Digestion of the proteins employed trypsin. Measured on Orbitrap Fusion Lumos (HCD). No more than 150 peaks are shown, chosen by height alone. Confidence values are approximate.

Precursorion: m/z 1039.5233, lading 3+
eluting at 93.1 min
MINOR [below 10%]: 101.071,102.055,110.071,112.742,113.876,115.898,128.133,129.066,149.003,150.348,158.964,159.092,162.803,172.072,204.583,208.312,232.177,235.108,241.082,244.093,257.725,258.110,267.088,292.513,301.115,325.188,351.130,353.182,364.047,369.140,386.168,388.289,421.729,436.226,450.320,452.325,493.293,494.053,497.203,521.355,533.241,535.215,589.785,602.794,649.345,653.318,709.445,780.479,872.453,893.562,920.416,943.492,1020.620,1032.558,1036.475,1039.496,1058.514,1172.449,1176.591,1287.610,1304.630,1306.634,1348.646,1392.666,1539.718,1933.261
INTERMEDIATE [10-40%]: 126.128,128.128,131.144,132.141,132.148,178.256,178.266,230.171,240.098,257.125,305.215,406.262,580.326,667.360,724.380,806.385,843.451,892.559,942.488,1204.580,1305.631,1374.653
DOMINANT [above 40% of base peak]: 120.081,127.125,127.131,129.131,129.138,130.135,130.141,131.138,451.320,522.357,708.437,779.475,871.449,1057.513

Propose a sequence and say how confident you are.
1) (tmtpro)-TSSSGFADFTSFGNEEQQLAWAK(tmtpro) (0.99)

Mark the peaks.
imm(Q) 101.071, imm(E) 102.055, imm(F) 120.081, reporter ion 126.128, reporter ion 127.125, reporter ion 127.131, reporter ion 128.128, reporter ion 128.133, reporter ion 129.131, reporter ion 129.138, reporter ion 130.135, reporter ion 130.141, reporter ion 131.138, reporter ion 131.144, reporter ion 132.141, reporter ion 132.148, imm(W) 159.092, internal-GN 172.072, internal-SF 235.108, internal-EQ-H2O 240.098, internal-NE 244.093, internal-QQ 257.125, internal-EQ 258.110, internal-GNE 301.115, tag ion 305.215, internal-EQQ 386.168, b1 406.262, y1 451.320, y1 isotope 452.325, b2 493.293, y2 522.357, b3 580.326, b4-H2O 649.345, b4 667.360, y3 708.437, y3 isotope 709.445, b5 724.380, y4 779.475, y4 isotope 780.479, a6 843.451, b6 871.449, b6 isotope 872.453, y5 892.559, y5 isotope 893.562, b7 942.488, b7 isotope 943.492, y6 1020.620, b8 1057.513, b8 isotope 1058.514, a9 1176.591, b9 1204.580, b10-H2O 1287.610, b10 1305.631, b10 isotope 1306.634, b11-H2O 1374.653, b11 1392.666, b12 1539.718